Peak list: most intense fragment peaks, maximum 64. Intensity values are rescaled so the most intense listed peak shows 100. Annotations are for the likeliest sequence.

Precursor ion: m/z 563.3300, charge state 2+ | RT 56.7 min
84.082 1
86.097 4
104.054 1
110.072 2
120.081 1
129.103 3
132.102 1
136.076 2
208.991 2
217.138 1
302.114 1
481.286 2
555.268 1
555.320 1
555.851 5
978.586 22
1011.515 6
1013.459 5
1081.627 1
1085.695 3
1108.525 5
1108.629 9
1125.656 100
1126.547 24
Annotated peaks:
m/z 1125.656: parent
m/z 84.082: imm. K-NH3
m/z 86.097: imm. L/I
m/z 120.081: imm. F
Match: GRFKITTRF [toss-up]
Measured neutral mass: 1124.645 Da

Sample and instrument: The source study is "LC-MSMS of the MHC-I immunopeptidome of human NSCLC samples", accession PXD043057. Sample source (organism): Homo sapiens. Sample conditions: material: lung tumor tissue; clinical group: non-small cell lung carcinoma; extract: MHC class I immunoprecipitation (W6/32), eluted peptides. Sample preparation did not include digestion with a protease. What were the spectra measured on? orbitrap.